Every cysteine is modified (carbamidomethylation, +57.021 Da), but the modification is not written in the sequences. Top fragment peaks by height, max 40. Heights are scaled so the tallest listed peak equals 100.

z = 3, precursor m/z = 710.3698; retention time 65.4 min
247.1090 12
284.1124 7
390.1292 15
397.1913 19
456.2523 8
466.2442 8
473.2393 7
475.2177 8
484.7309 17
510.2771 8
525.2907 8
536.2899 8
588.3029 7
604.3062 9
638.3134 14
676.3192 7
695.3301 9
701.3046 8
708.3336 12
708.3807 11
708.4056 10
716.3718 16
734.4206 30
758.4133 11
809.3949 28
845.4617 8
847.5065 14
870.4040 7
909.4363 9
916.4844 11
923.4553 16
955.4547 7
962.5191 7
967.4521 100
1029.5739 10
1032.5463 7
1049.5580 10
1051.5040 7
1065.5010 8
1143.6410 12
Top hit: QHLELLLDSIPTMFQESK
Probability correct: 0.90
Modified residues: none
Chemical formula: C95H153N23O30S
Calculated mass: 2128.0874 Da
Error: +0.1 ppm
Cleavages seen: 7 of 17
Measured neutral mass: 2128.088 Da
Residues whose order the peaks leave open: Q1-L6, T12-M13, F14-K18
Marked peaks:
247.1090 12 unknown
284.1124 7 unknown
390.1292 15 unknown
397.1913 19 unknown
456.2523 8 unknown
466.2442 8 unknown
473.2393 7 y4-H2O
475.2177 8 y8-H2O^2+
484.7309 17 unknown
510.2771 8 unknown
525.2907 8 b9^2+
536.2899 8 unknown
588.3029 7 unknown
604.3062 9 b5-NH3
638.3134 14 y5
676.3192 7 unknown
695.3301 9 unknown
701.3046 8 unknown
708.3336 12 unknown
708.3807 11 unknown
708.4056 10 unknown
716.3718 16 unknown
734.4206 30 b6
758.4133 11 unknown
809.3949 28 unknown
845.4617 8 unknown
847.5065 14 b7
870.4040 7 y7
909.4363 9 unknown
916.4844 11 unknown
923.4553 16 unknown
955.4547 7 unknown
962.5191 7 b8
967.4521 100 y8
1029.5739 10 unknown
1032.5463 7 b9-NH3
1049.5580 10 b9
1051.5040 7 unknown
1065.5010 8 unknown
1143.6410 12 unknown

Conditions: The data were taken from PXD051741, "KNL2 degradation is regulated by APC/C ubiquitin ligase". In terms of species, the sample is from Arabidopsis thaliana. The sample: extract: IgG bead affinity purification, in-gel tryptic digest. The proteins were cleaved with trypsin. Acquisition was done on maXis.